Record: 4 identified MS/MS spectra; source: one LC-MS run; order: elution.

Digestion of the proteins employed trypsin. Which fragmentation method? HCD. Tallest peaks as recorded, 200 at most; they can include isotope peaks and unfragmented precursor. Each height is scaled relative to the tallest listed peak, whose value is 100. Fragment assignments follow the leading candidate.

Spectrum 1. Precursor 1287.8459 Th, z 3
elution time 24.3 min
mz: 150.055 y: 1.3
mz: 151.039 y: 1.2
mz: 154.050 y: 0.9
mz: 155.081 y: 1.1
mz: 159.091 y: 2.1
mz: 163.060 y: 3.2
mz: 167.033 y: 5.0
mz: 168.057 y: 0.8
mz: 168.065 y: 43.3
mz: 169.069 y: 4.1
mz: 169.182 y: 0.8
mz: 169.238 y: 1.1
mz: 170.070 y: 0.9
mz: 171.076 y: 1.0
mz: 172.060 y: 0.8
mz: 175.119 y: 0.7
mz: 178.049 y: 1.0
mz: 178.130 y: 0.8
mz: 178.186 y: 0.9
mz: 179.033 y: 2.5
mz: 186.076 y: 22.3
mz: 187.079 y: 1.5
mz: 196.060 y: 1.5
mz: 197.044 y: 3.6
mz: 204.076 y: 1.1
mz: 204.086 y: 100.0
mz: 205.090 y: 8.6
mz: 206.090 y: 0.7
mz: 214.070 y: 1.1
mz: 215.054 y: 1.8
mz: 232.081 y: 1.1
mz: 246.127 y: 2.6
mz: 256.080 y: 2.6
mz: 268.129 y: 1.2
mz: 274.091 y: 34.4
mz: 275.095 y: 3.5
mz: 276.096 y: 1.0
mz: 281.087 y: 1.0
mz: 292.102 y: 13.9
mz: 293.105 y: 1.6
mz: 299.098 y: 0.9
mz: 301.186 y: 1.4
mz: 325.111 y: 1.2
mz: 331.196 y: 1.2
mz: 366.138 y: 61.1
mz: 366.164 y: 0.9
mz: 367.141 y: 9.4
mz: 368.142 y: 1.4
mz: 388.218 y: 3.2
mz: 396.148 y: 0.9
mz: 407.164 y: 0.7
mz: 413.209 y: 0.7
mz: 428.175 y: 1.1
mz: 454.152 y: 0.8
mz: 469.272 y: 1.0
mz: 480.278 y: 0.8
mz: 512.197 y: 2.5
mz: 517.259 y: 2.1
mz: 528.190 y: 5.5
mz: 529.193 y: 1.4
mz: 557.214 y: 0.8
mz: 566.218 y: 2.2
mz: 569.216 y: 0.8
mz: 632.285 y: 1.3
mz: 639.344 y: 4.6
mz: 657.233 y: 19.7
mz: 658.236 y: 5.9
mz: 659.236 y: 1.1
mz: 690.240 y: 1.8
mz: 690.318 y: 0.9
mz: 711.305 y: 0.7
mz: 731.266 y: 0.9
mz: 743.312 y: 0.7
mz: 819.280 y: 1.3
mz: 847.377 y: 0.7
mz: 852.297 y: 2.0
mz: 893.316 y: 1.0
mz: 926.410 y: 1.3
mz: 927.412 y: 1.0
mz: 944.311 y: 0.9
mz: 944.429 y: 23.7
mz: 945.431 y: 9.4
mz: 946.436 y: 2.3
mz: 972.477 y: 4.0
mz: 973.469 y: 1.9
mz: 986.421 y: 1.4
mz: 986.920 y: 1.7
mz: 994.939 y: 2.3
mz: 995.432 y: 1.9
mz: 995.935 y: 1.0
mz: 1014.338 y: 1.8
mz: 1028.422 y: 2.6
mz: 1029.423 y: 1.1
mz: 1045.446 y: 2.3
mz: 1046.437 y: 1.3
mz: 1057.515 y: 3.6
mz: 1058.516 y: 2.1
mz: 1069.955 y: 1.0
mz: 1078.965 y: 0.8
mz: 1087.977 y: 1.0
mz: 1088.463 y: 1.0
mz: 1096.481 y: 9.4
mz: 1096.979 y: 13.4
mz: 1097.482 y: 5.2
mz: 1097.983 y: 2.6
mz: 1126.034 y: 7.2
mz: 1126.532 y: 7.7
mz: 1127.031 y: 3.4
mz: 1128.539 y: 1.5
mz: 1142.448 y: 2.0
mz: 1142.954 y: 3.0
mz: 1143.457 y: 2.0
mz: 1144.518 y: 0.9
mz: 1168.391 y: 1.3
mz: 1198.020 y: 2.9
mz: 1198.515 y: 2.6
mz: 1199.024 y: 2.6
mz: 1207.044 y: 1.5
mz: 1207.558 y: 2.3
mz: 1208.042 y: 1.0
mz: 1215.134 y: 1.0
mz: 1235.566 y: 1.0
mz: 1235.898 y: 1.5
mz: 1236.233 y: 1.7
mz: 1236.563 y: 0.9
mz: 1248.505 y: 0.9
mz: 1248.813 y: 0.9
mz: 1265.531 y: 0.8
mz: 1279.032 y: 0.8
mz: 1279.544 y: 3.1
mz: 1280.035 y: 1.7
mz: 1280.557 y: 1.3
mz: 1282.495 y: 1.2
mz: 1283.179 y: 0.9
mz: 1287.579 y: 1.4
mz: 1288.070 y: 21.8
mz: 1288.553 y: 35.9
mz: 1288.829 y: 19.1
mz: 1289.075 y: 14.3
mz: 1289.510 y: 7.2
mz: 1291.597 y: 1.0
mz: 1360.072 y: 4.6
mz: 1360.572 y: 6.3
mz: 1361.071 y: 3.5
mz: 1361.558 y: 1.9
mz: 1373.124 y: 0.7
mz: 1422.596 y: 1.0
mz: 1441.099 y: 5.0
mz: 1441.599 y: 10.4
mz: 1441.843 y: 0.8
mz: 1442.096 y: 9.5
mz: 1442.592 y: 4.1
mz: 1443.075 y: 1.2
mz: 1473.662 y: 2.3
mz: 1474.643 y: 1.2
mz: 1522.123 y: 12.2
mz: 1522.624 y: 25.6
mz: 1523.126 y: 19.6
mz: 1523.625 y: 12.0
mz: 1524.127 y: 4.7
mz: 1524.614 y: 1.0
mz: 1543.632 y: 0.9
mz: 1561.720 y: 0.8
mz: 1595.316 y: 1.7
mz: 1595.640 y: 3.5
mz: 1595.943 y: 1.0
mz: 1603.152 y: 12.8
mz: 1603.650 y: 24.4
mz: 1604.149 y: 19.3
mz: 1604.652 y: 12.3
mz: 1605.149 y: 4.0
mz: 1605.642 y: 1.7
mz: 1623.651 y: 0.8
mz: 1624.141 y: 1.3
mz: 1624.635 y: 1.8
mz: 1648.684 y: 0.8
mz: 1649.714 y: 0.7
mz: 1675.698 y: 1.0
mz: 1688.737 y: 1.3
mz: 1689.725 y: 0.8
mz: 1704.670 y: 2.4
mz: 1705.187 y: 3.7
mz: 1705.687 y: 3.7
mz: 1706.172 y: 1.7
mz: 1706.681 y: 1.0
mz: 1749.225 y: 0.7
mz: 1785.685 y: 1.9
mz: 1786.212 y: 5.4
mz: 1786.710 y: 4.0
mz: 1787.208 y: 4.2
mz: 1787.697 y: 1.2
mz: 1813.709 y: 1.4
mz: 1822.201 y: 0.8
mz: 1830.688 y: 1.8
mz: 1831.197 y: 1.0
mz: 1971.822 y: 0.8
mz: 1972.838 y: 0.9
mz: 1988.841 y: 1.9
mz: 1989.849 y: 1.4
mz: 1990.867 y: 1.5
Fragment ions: 155.081 [internal-GP], 159.091 [Imm-W], 168.065 [HexNAc-2H2O], 169.069 [HexNAc-2H2O M+1], 170.070 [HexNAc-2H2O M+2], 186.076 [HexNAc-H2O], 187.079 [HexNAc-H2O M+1], 204.086 [HexNAc], 205.090 [HexNAc M+1], 206.090 [HexNAc M+2], 274.091 [NeuAc-H2O], 275.095 [NeuAc-H2O M+1], 276.096 [NeuAc-H2O M+2], 292.102 [NeuAc], 293.105 [NeuAc M+1], 331.196 [y3], 366.138 [HexHexNAc], 367.141 [HexHexNAc M+1], 368.142 [HexHexNAc M+2], 388.218 [y4], 428.175 [internal-PSQD], 517.259 [y5], 528.190 [Hex2HexNAc], 529.193 [Hex2HexNAc M+1], 557.214 [internal-PSQDE], 632.285 [y6], 657.233 [HexHexNAcNeuAc], 658.236 [HexHexNAcNeuAc M+1], 659.236 [HexHexNAcNeuAc M+2], 926.410 [y9-H2O], 927.412 [y9-H2O M+1], 944.429 [y9], 945.431 [y9 M+1], 946.436 [y9 M+2], 994.939 [Y0^2], 995.432 [Y0^2 M+1], 995.935 [Y0^2 M+2], 1028.422 [b9-NH3], 1029.423 [b9-NH3 M+1], 1045.446 [b9], 1057.515 [y10], 1058.516 [y10 M+1], 1096.481 [Y1^2], 1096.979 [Y1^2 M+1], 1097.482 [Y1^2 M+2], 1097.983 [Y1^2 M+3], 1128.539 [y11], 1198.020 [Y2^2], 1198.515 [Y2^2 M+1], 1199.024 [Y2^2 M+2], 1360.072 [Y4^2], 1360.572 [Y4^2 M+1], 1361.071 [Y4^2 M+2], 1441.099 [Y5^2], 1441.599 [Y5^2 M+1], 1442.096 [Y5^2 M+2], 1442.592 [Y5^2 M+3], 1473.662 [y14], 1688.737 [y16], 1988.841 [Y0], 1989.849 [Y0 M+1], 1990.867 [Y0 M+2]
Candidate peptides:
1. WNNTGC[Carbamidomethyl]QALPSQDEGPSK plus an N-glycan near 1873 Da; its composition is open - 90%
Measured neutral mass: 3860.516 Da

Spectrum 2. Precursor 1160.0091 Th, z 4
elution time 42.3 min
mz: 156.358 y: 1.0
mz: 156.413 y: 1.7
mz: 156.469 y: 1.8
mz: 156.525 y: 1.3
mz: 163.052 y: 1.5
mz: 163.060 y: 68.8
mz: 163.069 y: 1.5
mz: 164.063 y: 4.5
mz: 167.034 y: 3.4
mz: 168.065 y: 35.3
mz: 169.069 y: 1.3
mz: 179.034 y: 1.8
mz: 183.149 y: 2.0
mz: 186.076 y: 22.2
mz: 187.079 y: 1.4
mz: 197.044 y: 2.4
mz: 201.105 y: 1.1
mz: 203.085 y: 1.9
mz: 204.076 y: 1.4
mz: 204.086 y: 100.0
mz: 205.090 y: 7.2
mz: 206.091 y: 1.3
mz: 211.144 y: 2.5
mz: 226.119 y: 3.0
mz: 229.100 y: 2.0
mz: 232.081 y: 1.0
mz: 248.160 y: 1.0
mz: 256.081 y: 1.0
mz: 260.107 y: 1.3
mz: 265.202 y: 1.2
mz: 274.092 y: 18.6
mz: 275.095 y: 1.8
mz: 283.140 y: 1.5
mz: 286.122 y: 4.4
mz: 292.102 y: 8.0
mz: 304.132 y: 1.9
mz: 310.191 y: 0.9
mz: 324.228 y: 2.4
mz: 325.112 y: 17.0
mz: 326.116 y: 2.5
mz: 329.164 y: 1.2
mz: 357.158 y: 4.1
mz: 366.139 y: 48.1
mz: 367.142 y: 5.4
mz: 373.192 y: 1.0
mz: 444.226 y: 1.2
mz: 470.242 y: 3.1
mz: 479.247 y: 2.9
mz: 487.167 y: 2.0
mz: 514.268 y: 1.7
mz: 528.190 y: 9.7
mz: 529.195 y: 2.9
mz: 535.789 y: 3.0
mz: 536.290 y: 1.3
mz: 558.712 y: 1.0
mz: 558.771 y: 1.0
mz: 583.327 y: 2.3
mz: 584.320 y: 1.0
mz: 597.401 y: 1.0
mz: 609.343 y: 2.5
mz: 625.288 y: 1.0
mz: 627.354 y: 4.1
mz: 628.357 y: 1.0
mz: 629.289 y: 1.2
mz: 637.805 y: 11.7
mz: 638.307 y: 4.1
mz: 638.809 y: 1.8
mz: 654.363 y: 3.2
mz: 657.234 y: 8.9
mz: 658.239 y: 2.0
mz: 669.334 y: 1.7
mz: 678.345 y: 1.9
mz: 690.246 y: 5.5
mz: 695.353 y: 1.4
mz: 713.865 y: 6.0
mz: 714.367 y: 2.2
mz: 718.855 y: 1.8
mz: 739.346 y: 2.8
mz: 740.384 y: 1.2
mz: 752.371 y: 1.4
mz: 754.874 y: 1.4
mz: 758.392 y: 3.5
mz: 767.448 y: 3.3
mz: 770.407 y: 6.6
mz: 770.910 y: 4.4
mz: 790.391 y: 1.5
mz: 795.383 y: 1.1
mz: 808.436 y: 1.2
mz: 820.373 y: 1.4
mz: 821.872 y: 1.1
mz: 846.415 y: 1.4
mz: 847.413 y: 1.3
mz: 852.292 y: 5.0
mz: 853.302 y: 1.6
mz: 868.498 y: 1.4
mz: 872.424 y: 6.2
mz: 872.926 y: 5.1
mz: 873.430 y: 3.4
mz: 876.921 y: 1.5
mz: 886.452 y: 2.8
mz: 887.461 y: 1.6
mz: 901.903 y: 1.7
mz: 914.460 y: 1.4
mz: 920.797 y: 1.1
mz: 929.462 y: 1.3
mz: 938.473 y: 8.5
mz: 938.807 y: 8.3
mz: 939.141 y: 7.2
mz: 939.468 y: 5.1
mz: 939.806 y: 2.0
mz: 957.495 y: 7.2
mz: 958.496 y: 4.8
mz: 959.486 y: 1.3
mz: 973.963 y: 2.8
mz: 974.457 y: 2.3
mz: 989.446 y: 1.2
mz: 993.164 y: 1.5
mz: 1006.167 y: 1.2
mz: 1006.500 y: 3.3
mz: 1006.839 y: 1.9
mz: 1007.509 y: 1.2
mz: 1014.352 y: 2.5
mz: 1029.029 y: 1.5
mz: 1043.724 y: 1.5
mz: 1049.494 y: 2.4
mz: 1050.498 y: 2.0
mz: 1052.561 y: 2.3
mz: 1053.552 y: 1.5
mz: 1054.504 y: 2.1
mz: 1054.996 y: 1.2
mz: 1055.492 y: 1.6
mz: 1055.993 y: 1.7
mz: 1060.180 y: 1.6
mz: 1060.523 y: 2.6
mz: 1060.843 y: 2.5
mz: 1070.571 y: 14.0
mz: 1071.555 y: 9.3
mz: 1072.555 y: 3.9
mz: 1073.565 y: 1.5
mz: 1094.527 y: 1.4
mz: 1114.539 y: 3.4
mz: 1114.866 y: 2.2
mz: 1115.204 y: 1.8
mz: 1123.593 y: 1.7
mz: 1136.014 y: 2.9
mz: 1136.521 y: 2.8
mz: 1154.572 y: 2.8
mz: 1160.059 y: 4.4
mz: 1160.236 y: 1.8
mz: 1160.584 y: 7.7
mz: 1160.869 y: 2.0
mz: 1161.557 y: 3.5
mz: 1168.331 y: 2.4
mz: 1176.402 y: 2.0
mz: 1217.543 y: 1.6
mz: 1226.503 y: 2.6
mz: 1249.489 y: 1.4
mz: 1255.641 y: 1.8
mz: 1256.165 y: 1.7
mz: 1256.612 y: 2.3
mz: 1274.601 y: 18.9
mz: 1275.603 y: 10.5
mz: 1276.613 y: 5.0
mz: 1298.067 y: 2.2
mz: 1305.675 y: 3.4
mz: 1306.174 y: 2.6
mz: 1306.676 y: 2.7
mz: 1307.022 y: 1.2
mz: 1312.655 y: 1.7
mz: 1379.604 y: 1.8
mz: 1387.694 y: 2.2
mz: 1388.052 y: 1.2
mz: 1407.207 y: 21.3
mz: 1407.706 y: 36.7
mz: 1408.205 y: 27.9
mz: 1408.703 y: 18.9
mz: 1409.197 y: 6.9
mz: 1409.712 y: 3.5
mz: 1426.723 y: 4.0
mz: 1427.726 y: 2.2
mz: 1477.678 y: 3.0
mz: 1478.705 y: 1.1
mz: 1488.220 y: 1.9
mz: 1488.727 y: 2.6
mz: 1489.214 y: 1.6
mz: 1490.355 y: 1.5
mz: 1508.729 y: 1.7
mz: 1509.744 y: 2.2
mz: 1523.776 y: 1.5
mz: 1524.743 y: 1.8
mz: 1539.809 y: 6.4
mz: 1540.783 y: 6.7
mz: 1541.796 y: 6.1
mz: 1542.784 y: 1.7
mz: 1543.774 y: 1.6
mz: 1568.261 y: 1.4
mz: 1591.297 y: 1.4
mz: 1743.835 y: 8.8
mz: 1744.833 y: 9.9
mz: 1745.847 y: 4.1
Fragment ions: 168.065 [HexNAc-2H2O], 169.069 [HexNAc-2H2O M+1], 183.149 [internal-PL-CO], 186.076 [HexNAc-H2O], 187.079 [HexNAc-H2O M+1], 201.105 [internal-PM-CO], 203.085 [b2], 204.086 [HexNAc], 205.090 [HexNAc M+1], 206.091 [HexNAc M+2], 211.144 [internal-PL], 226.119 [internal-PQ], 229.100 [internal-PM], 260.107 [internal-MQ], 283.140 [internal-PQG], 286.122 [b3-H2O], 304.132 [b3], 324.228 [internal-PLL], 357.158 [internal-PMQ], 366.139 [HexHexNAc], 367.142 [HexHexNAc M+1], 373.192 [internal-LMQ], 444.226 [internal-LMQA], 470.242 [internal-PMGAL], 514.268 [b5], 528.190 [Hex2HexNAc], 529.195 [Hex2HexNAc M+1], 583.327 [internal-PLLMQ], 609.343 [b6-H2O], 627.354 [b6], 628.357 [b6 M+1], 654.363 [internal-PLLMQA], 758.392 [b7], 886.452 [b8], 887.461 [b8 M+1], 938.473 [Y1^3], 938.807 [Y1^3 M+1], 939.141 [Y1^3 M+2], 939.468 [Y1^3 M+3], 957.495 [b9], 958.496 [b9 M+1], 1052.561 [b10-H2O], 1054.504 [y10-NH3], 1060.180 [Y3^3], 1060.523 [Y3^3 M+1], 1070.571 [b10], 1255.641 [y12], 1305.675 [Y0^2], 1306.174 [Y0^2 M+1], 1306.676 [Y0^2 M+2], 1312.655 [y13], 1407.207 [Y1^2], 1407.706 [Y1^2 M+1], 1408.205 [Y1^2 M+2], 1408.703 [Y1^2 M+3], 1426.723 [b14], 1427.726 [b14 M+1], 1508.729 [Y2^2], 1539.809 [b15]
Candidate peptides:
1. MATPLLMQALPMGALPQGPMQNATK plus an N-glycan near 2027 Da; its composition is open - 90%
Measured neutral mass: 4636.007 Da

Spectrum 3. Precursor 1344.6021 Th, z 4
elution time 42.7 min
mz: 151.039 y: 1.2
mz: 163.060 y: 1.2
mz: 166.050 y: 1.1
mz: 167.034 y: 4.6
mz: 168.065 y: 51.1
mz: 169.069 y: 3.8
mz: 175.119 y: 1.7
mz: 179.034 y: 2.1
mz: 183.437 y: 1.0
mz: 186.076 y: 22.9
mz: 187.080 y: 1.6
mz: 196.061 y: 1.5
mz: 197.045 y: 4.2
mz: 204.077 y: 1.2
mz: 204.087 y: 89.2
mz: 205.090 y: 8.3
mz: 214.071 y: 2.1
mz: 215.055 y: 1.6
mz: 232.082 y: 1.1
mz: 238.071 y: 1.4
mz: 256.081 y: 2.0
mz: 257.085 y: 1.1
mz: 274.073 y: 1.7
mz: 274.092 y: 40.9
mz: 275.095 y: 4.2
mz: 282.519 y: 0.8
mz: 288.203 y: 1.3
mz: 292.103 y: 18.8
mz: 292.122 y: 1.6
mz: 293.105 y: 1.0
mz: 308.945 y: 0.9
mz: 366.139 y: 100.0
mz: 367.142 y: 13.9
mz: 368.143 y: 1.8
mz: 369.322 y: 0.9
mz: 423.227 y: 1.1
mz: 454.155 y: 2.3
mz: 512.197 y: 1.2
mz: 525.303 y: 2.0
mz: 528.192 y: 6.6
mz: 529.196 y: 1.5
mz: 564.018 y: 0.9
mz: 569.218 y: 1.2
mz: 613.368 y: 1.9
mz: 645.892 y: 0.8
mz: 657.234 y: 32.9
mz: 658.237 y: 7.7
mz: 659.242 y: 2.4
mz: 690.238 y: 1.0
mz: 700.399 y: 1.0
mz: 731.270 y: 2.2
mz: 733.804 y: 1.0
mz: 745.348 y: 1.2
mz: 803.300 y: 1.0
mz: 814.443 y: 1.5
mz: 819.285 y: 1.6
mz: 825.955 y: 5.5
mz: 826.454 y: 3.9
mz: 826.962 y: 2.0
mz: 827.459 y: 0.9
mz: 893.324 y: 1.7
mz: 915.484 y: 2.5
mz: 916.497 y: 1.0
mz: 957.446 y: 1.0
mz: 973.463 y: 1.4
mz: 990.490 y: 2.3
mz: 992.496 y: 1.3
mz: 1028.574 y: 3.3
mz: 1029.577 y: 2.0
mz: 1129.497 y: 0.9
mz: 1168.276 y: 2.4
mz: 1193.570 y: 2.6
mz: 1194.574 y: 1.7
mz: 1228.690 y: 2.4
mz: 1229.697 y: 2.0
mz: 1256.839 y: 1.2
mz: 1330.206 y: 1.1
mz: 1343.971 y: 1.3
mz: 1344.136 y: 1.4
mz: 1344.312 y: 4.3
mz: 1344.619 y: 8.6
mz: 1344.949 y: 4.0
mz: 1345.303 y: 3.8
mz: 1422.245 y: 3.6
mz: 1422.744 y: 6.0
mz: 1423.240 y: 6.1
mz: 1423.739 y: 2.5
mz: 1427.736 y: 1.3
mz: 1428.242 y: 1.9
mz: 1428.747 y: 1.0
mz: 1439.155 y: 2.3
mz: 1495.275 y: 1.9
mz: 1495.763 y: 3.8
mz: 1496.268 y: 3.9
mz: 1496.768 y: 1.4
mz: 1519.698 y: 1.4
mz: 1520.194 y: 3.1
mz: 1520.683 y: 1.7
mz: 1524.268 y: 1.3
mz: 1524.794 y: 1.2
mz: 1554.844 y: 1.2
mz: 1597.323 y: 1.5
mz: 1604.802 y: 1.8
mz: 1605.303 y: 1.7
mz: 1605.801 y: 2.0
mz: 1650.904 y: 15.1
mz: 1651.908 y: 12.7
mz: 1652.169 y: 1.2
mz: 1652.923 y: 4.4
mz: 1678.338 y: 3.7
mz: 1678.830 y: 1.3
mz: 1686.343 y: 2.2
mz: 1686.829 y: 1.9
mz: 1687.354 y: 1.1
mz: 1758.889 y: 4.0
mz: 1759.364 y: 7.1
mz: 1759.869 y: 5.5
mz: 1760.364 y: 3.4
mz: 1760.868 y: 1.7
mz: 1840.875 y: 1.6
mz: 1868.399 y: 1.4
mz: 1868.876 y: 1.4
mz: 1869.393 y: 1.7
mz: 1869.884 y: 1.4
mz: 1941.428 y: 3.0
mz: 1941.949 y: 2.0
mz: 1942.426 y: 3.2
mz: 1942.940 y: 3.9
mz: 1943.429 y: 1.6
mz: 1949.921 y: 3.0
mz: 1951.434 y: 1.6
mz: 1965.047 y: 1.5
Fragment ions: 168.065 [HexNAc-2H2O], 169.069 [HexNAc-2H2O M+1], 175.119 [y1], 186.076 [HexNAc-H2O], 187.080 [HexNAc-H2O M+1], 204.087 [HexNAc], 205.090 [HexNAc M+1], 274.092 [NeuAc-H2O], 275.095 [NeuAc-H2O M+1], 288.203 [y2], 292.103 [NeuAc], 293.105 [NeuAc M+1], 366.139 [HexHexNAc], 367.142 [HexHexNAc M+1], 368.143 [HexHexNAc M+2], 423.227 [internal-VPPE], 512.197 [HexHexNAcFuc], 525.303 [internal-PITNV], 528.192 [Hex2HexNAc], 529.196 [Hex2HexNAc M+1], 613.368 [y5], 657.234 [HexHexNAcNeuAc], 658.237 [HexHexNAcNeuAc M+1], 659.242 [HexHexNAcNeuAc M+2], 700.399 [y6], 814.443 [y7], 825.955 [y15^2], 826.454 [y15^2 M+1], 826.962 [y15^2 M+2], 827.459 [y15^2 M+3], 915.484 [y8], 973.463 [b9-NH3], 990.490 [b9], 1028.574 [y9], 1029.577 [y9 M+1], 1228.690 [y11], 1229.697 [y11 M+1], 1422.245 [Y1^2], 1422.744 [Y1^2 M+1], 1423.240 [Y1^2 M+2], 1423.739 [Y1^2 M+3], 1495.275 [Y1+Fuc^2], 1604.802 [Y3^2], 1605.303 [Y3^2 M+1], 1605.801 [Y3^2 M+2], 1650.904 [y15], 1651.908 [y15 M+1], 1652.923 [y15 M+2]
Candidate peptides:
1. SNYTPITNVPPEVTVLTNSPVELR, glycosylated (about 2733 Da of glycan, composition uncertain), taking the precursor as the M+2 isotope peak - 90%
Measured neutral mass: 5374.379 Da

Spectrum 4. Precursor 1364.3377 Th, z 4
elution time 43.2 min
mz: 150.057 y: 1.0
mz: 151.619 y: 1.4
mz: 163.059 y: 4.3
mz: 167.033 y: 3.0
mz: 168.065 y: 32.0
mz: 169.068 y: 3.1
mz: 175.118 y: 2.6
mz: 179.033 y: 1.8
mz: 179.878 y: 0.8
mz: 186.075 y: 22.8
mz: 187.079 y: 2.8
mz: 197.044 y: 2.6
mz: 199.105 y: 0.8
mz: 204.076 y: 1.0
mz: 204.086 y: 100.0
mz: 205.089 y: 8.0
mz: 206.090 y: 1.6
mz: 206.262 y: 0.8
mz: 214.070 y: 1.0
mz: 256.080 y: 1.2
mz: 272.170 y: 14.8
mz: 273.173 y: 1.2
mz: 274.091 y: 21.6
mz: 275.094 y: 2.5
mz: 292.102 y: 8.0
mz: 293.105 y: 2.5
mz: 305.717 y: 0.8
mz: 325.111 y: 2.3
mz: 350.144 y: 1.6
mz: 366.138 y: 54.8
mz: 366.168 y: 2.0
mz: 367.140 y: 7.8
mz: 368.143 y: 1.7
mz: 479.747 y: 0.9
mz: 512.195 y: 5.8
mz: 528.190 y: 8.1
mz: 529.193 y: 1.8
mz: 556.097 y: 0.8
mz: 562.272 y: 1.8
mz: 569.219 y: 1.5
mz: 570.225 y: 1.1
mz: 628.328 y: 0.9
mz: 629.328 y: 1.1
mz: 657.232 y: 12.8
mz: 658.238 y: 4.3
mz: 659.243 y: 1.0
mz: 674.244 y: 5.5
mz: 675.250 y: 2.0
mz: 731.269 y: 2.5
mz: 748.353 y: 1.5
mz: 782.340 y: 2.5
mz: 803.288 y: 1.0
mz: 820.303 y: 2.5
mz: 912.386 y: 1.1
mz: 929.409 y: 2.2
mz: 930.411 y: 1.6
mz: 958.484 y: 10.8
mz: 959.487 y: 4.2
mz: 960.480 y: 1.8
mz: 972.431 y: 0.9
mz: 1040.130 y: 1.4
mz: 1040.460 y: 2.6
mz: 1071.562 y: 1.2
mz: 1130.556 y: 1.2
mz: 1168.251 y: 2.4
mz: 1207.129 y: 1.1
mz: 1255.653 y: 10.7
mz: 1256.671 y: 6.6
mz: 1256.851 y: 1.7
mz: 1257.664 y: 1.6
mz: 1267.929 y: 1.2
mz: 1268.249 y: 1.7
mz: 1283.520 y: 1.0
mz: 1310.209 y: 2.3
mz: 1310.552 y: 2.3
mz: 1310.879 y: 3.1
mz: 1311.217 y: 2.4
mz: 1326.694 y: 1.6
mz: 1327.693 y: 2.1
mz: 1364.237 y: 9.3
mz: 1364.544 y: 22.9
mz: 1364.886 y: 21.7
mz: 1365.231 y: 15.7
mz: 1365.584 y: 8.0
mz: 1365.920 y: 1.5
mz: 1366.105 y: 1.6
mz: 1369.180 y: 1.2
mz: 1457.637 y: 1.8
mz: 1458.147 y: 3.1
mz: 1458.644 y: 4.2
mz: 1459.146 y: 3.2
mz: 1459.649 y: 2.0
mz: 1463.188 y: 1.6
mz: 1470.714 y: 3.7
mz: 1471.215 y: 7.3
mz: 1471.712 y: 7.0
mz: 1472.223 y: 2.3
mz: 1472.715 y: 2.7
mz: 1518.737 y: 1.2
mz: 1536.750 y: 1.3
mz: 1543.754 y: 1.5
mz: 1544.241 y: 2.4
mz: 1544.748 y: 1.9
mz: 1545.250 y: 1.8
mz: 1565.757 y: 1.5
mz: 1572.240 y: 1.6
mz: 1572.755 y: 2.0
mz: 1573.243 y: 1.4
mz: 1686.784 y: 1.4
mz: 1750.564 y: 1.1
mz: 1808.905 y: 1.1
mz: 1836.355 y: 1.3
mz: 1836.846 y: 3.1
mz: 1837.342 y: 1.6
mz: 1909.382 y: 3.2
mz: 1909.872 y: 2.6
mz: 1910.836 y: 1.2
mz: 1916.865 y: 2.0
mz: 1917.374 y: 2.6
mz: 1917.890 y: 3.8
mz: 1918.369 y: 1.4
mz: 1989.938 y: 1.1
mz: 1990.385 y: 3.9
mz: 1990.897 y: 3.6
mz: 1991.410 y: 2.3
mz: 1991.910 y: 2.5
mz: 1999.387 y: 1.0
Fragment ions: 168.065 [HexNAc-2H2O], 169.068 [HexNAc-2H2O M+1], 175.118 [y1], 186.075 [HexNAc-H2O], 187.079 [HexNAc-H2O M+1], 204.086 [HexNAc], 205.089 [HexNAc M+1], 206.090 [HexNAc M+2], 274.091 [NeuAc-H2O], 275.094 [NeuAc-H2O M+1], 292.102 [NeuAc], 293.105 [NeuAc M+1], 366.138 [HexHexNAc], 366.168 [y6-NH3^2], 367.140 [HexHexNAc M+1], 368.143 [HexHexNAc M+2], 512.195 [HexHexNAcFuc], 528.190 [Hex2HexNAc], 529.193 [Hex2HexNAc M+1], 562.272 [y5], 657.232 [HexHexNAcNeuAc], 658.238 [HexHexNAcNeuAc M+1], 659.243 [HexHexNAcNeuAc M+2], 748.353 [y6], 782.340 [b7], 912.386 [b8-NH3], 929.409 [b8], 930.411 [b8 M+1], 958.484 [y8], 959.487 [y8 M+1], 1071.562 [y9], 1255.653 [y11], 1326.694 [y12], 1327.693 [y12 M+1], 1369.180 [Y0^2], 1470.714 [Y1^2], 1471.215 [Y1^2 M+1], 1471.712 [Y1^2 M+2], 1472.223 [Y1^2 M+3], 1543.754 [Y1+Fuc^2], 1572.240 [Y2^2], 1572.755 [Y2^2 M+1], 1573.243 [Y2^2 M+2]
Candidate peptides:
1. NPNNDQVFPN[Glycan:HexNAc5Hex6Fuc1NeuAc2]GTLAPSIPIWGGSWR as its M+1 isotope - 90%
Intensity explained: 61%
Measured neutral mass: 5453.322 Da (M+1 peak)
Residues whose order the peaks leave open: N1-V7, P9-L13, P15-S16, P18-I19, G21-W24